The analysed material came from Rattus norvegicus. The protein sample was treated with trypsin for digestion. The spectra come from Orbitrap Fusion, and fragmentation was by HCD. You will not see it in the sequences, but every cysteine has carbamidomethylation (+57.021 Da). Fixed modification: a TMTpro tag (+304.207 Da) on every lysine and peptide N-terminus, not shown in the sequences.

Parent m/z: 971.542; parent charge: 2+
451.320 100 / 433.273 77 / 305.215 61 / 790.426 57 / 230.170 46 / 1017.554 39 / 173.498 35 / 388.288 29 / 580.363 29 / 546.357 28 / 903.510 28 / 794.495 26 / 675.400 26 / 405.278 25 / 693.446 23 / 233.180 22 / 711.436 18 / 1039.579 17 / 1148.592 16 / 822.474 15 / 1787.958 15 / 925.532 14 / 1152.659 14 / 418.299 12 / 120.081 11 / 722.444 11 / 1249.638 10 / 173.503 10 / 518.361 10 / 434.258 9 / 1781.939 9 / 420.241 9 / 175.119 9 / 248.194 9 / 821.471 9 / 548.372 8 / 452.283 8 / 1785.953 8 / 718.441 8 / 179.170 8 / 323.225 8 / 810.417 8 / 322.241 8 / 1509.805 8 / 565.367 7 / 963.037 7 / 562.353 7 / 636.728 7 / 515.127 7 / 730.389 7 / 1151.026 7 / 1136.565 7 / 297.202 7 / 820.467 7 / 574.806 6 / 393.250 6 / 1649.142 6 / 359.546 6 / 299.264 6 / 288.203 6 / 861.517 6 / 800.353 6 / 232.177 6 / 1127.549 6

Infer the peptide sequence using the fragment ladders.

A neutral mass of 1941.069 Da follows from the precursor at m/z 971.542 with charge 2+.

Here is the y series, read from the C-terminus and starting from water plus a proton (19.018):
y1 451.320: +432.302 = K(+304.21)
y2 580.363: +129.043 = E
y3 693.446: +113.083 = L/I
y4 794.495: +101.049 = T
y5 925.532: +131.037 = M
y6 1039.579: +114.047 = N
y7 1152.659: +113.080 = L/I
y? 1509.805: +357.146 = an unassigned stretch
MH+ - last y ion: 432.27 = Q with the terminal +304.21

With a proton (1.007) as the starting point, the b ladder from the N-terminus reads:
b1 433.273: +432.266 = Q with the terminal +304.21
b2 546.357: +113.084 = L/I
b3 675.400: +129.043 = E
b4 790.426: +115.026 = D
b5 903.510: +113.084 = L/I
b6 1017.554: +114.044 = N
b7 1148.592: +131.038 = M
b8 1249.638: +101.046 = T
Last b ion to whole peptide (MH+, less water): 674.43 = an unassigned stretch

The peptide in the match is QIEDLNMTLEK, at 1941.074 Da by calculation. Telling L from I takes more than these masses.

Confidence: very strong, 99%
Assigned peaks: 305.215 (cleaved tag) | 405.278 (a1) | 433.273 (b1) | 451.320 (y1) | 518.361 (a2) | 546.357 (b2) | 562.353 (y2-H2O) | 580.363 (y2) | 675.400 (b3) | 693.446 (y3) | 790.426 (b4) | 794.495 (y4) | 903.510 (b5) | 925.532 (y5) | 963.037 (prec-NH3²⁺) | 1017.554 (b6) | 1039.579 (y6) | 1148.592 (b7) | 1152.659 (y7) | 1249.638 (b8) | 1509.805 (y10)